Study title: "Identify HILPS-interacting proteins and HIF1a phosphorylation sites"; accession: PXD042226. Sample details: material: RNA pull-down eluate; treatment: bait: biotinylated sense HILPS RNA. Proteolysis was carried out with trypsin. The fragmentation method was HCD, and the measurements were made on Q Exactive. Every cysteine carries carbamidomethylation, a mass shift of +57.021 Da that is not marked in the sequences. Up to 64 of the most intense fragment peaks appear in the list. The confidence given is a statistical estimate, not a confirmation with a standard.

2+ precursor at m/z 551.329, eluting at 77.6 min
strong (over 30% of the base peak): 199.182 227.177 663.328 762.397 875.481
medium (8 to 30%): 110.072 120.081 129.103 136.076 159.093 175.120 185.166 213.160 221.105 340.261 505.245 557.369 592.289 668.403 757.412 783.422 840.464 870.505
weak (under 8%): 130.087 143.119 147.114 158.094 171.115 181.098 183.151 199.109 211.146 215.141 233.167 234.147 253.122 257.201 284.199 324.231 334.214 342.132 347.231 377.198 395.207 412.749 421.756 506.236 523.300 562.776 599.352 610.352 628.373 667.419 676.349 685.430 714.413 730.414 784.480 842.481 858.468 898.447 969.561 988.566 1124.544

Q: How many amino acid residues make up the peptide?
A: 10 amino acid residues.

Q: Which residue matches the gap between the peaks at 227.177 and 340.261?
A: The spacing of 113.084 matches leucine or isoleucine (L/I), whose residue mass is 113.084.

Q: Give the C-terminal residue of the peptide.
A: Residue: arginine (R).

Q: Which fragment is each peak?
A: 875.48 [y_8], 762.40 [y_7], 663.33 [y_6], 199.18 [a_2], 227.18 [b_2], 592.29 [y_5], 185.17 [IV-CO internal], 340.26 [b_3], 175.12 [y_1], 213.16 [IV internal], 988.57 [y_9], 284.20 [IVA internal], 143.12 [VA-CO internal], 171.12 [VA internal], 377.20 [y_3], 158.09 [y_1-NH3]

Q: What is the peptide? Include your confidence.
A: LIIVASQAMR - almost certain, 99%
Probably co-isolated: KKELEEIVQPIISK, 3+, precursor 552.00. Ions: 147.11 [y_1], 234.15 [y_2], 257.20 [b_2], 347.23 [y_3], 557.37 [y_5], 628.37 [b_5], 685.43 [y_6], 757.41 [b_6], 969.56 [b_8]